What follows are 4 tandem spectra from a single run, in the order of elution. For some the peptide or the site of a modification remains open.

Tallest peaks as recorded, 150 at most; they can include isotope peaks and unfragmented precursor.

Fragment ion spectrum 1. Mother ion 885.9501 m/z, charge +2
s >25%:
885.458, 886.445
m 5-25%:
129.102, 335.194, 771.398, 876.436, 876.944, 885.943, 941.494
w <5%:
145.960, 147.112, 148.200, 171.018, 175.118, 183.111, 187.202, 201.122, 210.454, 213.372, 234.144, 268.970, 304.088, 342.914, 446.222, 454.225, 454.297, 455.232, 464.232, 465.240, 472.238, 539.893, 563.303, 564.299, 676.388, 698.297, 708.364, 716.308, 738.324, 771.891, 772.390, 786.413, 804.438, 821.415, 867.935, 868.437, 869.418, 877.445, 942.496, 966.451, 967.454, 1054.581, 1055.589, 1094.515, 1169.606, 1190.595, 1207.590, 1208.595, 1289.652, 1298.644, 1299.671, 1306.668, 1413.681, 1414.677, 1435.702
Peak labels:
147.112,y1 +K
234.144,y2 +S
335.194,y3 +T
464.232,y4 +E
563.303,y5 +V
676.388,y6 +I
804.438,y7 +Q
941.494,y8 +H
1054.581,y9 +I
1169.606,y10 +D
1298.644,y11 +E
1413.681,y12 +D
771.398,y13++ +K
472.238,b4
716.308,b6 +ED
966.451,b8 +IH
1094.515,b9 +Q
1207.590,b10 +I
1306.668,b11 +V
1435.702,b12 +E
129.102,y1-H2O
446.222,y4-H2O
454.225,b4-H2O
698.297,b6-H2O
1289.652,b11-NH3
201.122,a2
876.436,prec-H2O++
876.944,prec-NH3++
455.232,b4-H2O M+1
465.240,y4 M+1
877.445,prec-NH3++ M+1
942.496,y8 M+1
967.454,b8 M+1
1055.589,y9 M+1
1208.595,b10 M+1
1414.677,y12 M+1
Shortlist:
1) EVKDEDIHQIVETSK as its M+1 isotope (near certain, 99%)
Backbone bonds with an ion: 13 of 14

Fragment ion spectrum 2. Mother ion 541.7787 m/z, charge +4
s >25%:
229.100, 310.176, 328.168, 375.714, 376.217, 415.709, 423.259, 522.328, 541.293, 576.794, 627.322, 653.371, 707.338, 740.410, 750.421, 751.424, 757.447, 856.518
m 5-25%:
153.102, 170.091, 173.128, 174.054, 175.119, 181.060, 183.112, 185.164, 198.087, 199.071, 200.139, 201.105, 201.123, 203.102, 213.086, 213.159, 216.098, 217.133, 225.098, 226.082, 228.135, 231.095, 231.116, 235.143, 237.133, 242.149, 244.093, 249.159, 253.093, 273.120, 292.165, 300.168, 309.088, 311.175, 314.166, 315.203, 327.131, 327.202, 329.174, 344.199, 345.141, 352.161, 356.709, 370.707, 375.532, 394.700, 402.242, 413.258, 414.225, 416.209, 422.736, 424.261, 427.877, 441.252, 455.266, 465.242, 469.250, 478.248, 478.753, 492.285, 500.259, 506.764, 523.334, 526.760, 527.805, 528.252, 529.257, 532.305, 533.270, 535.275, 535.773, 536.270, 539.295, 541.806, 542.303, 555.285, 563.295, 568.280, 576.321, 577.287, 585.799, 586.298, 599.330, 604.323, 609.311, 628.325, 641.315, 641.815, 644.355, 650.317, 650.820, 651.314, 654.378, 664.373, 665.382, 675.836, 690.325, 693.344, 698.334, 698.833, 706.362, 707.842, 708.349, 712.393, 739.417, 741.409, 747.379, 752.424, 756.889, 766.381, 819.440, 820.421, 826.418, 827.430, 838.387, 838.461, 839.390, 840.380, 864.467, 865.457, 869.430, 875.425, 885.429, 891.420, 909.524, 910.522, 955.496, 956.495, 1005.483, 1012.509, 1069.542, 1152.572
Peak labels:
310.176,y2 +YK
423.259,y3 +L
522.328,y4 +V
653.371,y5 +M
750.421,y6 +P
375.714,y6++
864.467,y7 +N
528.252,b4
627.322,b5 +V
314.166,b5++
740.410,b6 +L
370.707,b6++
827.430,b7 +S
414.225,b7++
955.496,b8 +Q
478.248,b8++
1012.509,b9 +G
506.764,b9++
1069.542,b10 +G
535.275,b10++
585.799,b11++ +T
650.317,b12++ +E
707.338,b13++ +N
292.165,y2-H2O
609.311,b5-H2O
469.250,b8-H2O++
526.760,b10-NH3++
1152.572,b11-H2O
576.794,b11-H2O++
577.287,b11-NH3++
641.315,b12-H2O++
698.334,b13-H2O++
698.833,b13-NH3++
500.259,a4
599.330,a5
173.128,internal-LS-CO
183.112,internal-LS-H2O
185.164,internal-VL-CO
198.087,internal-SQ-H2O
201.105,internal-PM-CO
201.123,internal-LS
213.159,internal-VL
216.098,internal-SQ
225.098,internal-DH-CO
226.082,internal-EN-H2O
229.100,internal-PM
231.116,internal-MV
237.133,internal-HV
244.093,internal-EN
253.093,internal-DH
273.120,internal-SQG
327.131,internal-TEN-H2O
328.168,internal-PMV
344.199,internal-MVL
345.141,internal-TEN
352.161,internal-DHV
441.252,internal-PMVL
465.242,internal-DHVL
329.174,internal-PMV M+1
376.217,y6++ M+1
424.261,y3 M+1
478.753,b8++ M+1
523.334,y4 M+1
529.257,b4 M+1
535.773,b10++ M+1
536.270,b10++ M+2
586.298,b11++ M+1
628.325,b5 M+1
641.815,b12-H2O++ M+1
650.820,b12++ M+1
654.378,y5 M+1
707.842,b13++ M+1
708.349,b13++ M+2
741.409,b6 M+1
751.424,y6 M+1
752.424,y6 M+2
956.495,b8 M+1
Shortlist:
1) FKDHVLSQGGTENPMVLYK as its M+1 isotope (near certain, 99%)
Backbone bonds with an ion: 14 of 18

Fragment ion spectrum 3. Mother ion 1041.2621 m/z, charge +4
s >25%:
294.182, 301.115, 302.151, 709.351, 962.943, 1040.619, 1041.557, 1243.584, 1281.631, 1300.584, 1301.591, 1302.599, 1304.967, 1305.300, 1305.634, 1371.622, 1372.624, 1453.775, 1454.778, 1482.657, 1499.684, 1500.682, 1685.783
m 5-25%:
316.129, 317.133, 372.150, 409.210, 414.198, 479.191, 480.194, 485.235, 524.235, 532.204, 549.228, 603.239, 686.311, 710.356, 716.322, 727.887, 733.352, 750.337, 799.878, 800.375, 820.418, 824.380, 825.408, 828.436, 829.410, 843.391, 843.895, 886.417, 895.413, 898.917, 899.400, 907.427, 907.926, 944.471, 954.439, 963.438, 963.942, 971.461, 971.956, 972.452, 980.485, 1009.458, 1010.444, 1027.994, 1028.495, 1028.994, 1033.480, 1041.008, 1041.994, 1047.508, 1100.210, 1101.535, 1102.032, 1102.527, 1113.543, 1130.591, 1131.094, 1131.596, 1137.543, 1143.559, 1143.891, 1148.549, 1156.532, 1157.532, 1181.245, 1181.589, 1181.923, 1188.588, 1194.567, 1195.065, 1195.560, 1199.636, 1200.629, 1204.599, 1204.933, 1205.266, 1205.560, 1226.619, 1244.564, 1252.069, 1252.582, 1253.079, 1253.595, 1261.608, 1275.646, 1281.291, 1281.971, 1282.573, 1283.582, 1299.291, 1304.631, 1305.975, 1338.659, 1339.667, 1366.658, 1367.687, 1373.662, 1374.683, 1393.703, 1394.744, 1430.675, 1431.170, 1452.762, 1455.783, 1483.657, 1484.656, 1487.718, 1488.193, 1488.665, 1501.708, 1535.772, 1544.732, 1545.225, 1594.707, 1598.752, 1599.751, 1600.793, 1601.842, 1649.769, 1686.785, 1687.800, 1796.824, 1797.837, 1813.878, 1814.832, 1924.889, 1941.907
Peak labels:
294.182,y2 +FK
409.210,y3 +D
524.235,y4 +D
709.351,y6 +GK
824.380,y7 +D
895.413,y8 +A
1009.458,y9 +N
1156.532,y10 +F
1243.584,y11 +S
1300.584,y12 +G
1371.622,y13 +A
686.311,y13++
1499.684,y14 +Q
750.337,y14++
1598.752,y15 +V
799.878,y15++
1685.783,y16 +S
843.391,y16++
907.427,y17++ +Q
1941.907,y18 +Q
971.461,y18++
1027.994,y19++ +I
1101.535,y20++ +F
1194.567,y22++ +DA
1252.069,y23++ +D
1487.718,y27++
1204.599,y33+++
1304.631,y36+++ +ANN[+0.9840]
549.228,b5
733.352,b7 +AL
944.471,b17++
1338.659,b37+++
1282.573,y12-H2O
1482.657,y14-NH3
1796.824,y17-NH3
898.917,y17-NH3++
1924.889,y18-NH3
962.943,y18-NH3++
302.151,b3-H2O
532.204,b5-NH3
603.239,b6-NH3
716.322,b7-NH3
828.436,b8-H2O
829.410,b8-NH3
301.115,internal-ANN[+0.9840]
372.150,internal-ANN[+0.9840]A
414.198,internal-NN[+0.9840]AL
710.356,y6 M+1
800.375,y15++ M+1
843.895,y16++ M+1
907.926,y17++ M+1
963.438,y18-NH3++ M+1
963.942,y18-NH3++ M+2
971.956,y18++ M+1
972.452,y18++ M+2
1028.495,y19++ M+1
1028.994,y19++ M+2
1102.032,y20++ M+1
1102.527,y20++ M+2
1157.532,y10 M+1
1195.065,y22++ M+1
1195.560,y22++ M+2
1204.933,y33+++ M+1
1205.266,y33+++ M+2
1283.582,y12-H2O M+1
1301.591,y12 M+1
1302.599,y12 M+2
1304.967,y36+++ M+1
1305.300,y36+++ M+2
1305.634,y36+++ M+3
1372.624,y13 M+1
1483.657,y14-NH3 M+1
1484.656,y14-NH3 M+2
1500.682,y14 M+1
1599.751,y15 M+1
1686.785,y16 M+1
1687.800,y16 M+2
1797.837,y17-NH3 M+1
Shortlist:
1) FTANN[+0.9840]ALIQVIDKEVDDAFIQQSVQAGSFNADGKDDFK as its M+2 isotope (toss-up, 50%)
2) FTAN[+0.9840]NALIQVIDKEVDDAFIQQSVQAGSFNADGKDDFK as its M+2 isotope (toss-up, 40%)

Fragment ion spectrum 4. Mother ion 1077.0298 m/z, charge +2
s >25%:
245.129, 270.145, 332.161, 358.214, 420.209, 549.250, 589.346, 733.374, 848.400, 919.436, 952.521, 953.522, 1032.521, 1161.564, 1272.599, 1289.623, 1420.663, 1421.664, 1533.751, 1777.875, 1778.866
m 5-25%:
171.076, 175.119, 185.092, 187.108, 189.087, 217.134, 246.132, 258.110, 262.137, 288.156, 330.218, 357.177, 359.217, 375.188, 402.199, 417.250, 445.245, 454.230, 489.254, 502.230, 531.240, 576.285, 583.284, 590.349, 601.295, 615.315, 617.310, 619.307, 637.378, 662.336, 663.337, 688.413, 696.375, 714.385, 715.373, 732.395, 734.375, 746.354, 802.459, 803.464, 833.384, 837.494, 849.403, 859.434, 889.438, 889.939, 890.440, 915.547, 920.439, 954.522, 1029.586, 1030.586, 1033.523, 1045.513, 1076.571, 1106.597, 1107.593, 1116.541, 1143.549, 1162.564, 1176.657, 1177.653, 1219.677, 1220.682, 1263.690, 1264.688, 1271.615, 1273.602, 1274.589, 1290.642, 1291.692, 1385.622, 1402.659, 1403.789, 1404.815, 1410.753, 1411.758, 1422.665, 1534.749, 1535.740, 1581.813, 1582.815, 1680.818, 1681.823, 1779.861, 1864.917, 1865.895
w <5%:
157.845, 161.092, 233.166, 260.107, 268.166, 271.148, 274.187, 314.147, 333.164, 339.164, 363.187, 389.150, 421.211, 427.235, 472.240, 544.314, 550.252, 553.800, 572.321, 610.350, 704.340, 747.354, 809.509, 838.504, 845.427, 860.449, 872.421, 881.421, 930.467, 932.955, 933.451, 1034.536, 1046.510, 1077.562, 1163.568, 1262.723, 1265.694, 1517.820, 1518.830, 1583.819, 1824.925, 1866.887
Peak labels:
262.137,y2 +DK
363.187,y3 +T
420.209,y4 +G
549.250,y5 +E
662.336,y6 +L
733.374,y7 +A
848.400,y8 +D
919.436,y9 +A
1032.521,y10 +L
1161.564,y11 +E
1289.623,y12 +Q
1420.663,y13 +M
1533.751,y14 +I
1680.818,y15 +F
1777.875,y16 +P
889.438,y16++
1864.917,y17 +S
932.955,y17++
189.087,b2 +ST
288.156,b3 +V
375.188,b4 +S
472.240,b5 +P
619.307,b6 +F
732.395,b7 +I
402.199,y4-H2O
531.240,y5-H2O
1143.549,y11-H2O
1271.615,y12-H2O
1272.599,y12-NH3
171.076,b2-H2O
270.145,b3-H2O
357.177,b4-H2O
454.230,b5-H2O
601.295,b6-H2O
714.385,b7-H2O
845.427,b8-H2O
1402.659,b13-NH3
161.092,a2
185.092,internal-SP
187.108,internal-VS
217.134,internal-PF-CO
245.129,internal-PF
258.110,internal-QE
260.107,internal-MQ
314.147,internal-SPF-H2O
332.161,internal-SPF
358.214,internal-PFI
389.150,internal-MQE
445.245,internal-SPFI
489.254,internal-PFIM
502.230,internal-IMQE
617.310,internal-PFIMQ
746.354,internal-PFIMQE
246.132,internal-PF M+1
271.148,b3-H2O M+1
333.164,internal-SPF M+1
359.217,internal-PFI M+1
421.211,y4 M+1
550.252,y5 M+1
663.337,y6 M+1
734.375,y7 M+1
747.354,internal-PFIMQE M+1
849.403,y8 M+1
889.939,y16++ M+1
890.440,y16++ M+2
920.439,y9 M+1
933.451,y17++ M+1
1033.523,y10 M+1
1162.564,y11 M+1
1163.568,y11 M+2
1273.602,y12-NH3 M+1
1421.664,y13 M+1
1422.665,y13 M+2
1534.749,y14 M+1
1535.740,y14 M+2
1681.823,y15 M+1
1778.866,y16 M+1
1779.861,y16 M+2
Shortlist:
1) STVSPFIMQELADALEGTDK as its M+1 isotope (near certain, 99%)
Backbone bonds with an ion: 17 of 19

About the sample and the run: Sample: Maribacter sp. MAR_2009_72. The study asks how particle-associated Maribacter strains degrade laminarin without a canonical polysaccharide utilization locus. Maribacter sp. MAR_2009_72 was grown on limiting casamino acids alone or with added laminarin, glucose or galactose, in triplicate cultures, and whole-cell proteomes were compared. The sample: strain: MAR_2009_72 (DSM 29384); material: cells; medium: HaHa_100V with 0.3 g/L casamino acids; treatment: galactose; dose: 2 g/L; time: harvest at OD600 0.25. The sample was digested using trypsin. Precursors were fragmented using HCD; instrument: Q Exactive HF.